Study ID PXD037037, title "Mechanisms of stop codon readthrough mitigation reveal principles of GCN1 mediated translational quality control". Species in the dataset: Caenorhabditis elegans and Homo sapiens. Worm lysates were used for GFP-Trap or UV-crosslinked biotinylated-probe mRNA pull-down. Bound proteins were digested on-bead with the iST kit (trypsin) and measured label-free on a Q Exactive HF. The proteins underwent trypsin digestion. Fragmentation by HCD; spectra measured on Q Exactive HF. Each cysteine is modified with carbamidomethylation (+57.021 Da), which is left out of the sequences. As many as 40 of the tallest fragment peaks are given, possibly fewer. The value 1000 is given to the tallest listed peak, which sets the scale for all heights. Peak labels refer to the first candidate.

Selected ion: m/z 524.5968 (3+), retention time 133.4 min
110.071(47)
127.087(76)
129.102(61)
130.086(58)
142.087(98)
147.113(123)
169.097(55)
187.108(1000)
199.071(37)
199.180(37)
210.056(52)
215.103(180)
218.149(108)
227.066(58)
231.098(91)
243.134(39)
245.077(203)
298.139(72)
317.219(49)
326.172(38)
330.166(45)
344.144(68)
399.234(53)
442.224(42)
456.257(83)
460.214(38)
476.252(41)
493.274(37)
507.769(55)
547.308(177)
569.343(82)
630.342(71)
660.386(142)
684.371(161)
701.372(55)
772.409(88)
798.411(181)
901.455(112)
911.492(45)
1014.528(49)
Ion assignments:
110.07 → immonium H
129.10 → y1-H2O
130.09 → y1-NH3
147.11 → y1
187.11 → a2
215.10 → b2
218.15 → y2
227.07 → internal ED-H2O
243.13 → internal LE
245.08 → internal ED
344.14 → b3
442.22 → y8-H2O++
476.25 → y4-NH3
493.27 → y4
507.77 → y9++
630.34 → y5
701.37 → y6
772.41 → y7
901.46 → y8
1014.53 → y9
Peptide: DVEDVLEAAHQFAK (very strong, 99%)
Modified residues: none
Molecular formula: C69H106N18O24
Theoretical neutral mass: 1570.7627 Da
Source protein: Isobutyryl-CoA dehydrogenase, mitochondrial (acdh-9, Q95YB2)
Position in protein: 30-43
Observed mass: 1570.769 Da
Residues the ladder does not order: D1-V2, D4-V5, Q11-F12